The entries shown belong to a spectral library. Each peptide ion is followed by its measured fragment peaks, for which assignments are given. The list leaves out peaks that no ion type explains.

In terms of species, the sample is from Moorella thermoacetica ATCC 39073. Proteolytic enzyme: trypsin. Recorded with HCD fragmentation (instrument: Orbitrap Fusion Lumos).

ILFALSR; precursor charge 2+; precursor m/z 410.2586
120.081[19] [imm(F)]
175.119[16] [y1]
199.181[43] [a2]
227.176[13] [b2]
375.235[12] [y3]
446.272[30] [y4]
576.318[6] [y5-NH3]
593.342[100] [y5]
706.424[26] [y6]
P(correct): 99%

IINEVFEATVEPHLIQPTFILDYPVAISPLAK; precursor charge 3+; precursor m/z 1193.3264
120.081[11] [imm(F)]
136.076[10] [imm(Y)]
197.128[11] [internal PV]
199.180[51] [a2]
201.124[11] [y2-NH3]
211.144[15] [internal PL]
216.098[17] [internal NE-CO]
218.150[24] [y2]
226.082[21] [internal NE-H2O]
227.175[36] [b2]
228.135[16] [internal IN]
235.119[47] [internal PH]
244.093[70] [internal NE]
268.167[23] [internal PVA]
277.119[12] [internal FE]
282.180[15] [internal PLA]
298.174[11] [internal ISP]
325.150[12] [internal NEV-H2O]
341.219[49] [b3]
343.161[70] [internal NEV]
348.203[19] [internal PHL]
357.177[33] [internal INE]
369.214[14] [internal AISP]
428.288[99] [y4]
442.266[14] [a4]
456.245[38] [internal INEV]
461.290[17] [internal PHLI]
468.284[12] [internal PVAIS]
470.261[65] [b4]
515.319[76] [y5]
569.329[19] [b5]
589.347[36] [internal PHLIQ]
628.404[20] [y6]
687.371[14] [internal PTFILD]
699.446[31] [y7]
895.563[100] [y9]
916.485[9] [b8]
1058.628[50] [y10]
1173.652[32] [y11]
1286.737[31] [y12]
1399.822[10] [y13]
1744.996[34] [y16]
P(correct): 99%

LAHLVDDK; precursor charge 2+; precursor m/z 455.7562
110.072[71] [imm(H)]
129.103[84] [y1-H2O]
130.087[42] [y1-NH3]
147.113[59] [y1]
157.135[21] [a2]
245.114[12] [y2-NH3]
262.140[100] [y2]
322.188[69] [b3]
363.693[72] [y6^2]
377.171[21] [y3]
399.211[24] [y7^2]
435.276[14] [b4]
465.246[47] [internal HLVD]
476.238[30] [y4]
589.318[45] [y5]
649.372[12] [b6]
726.377[28] [y6]
P(correct): 90%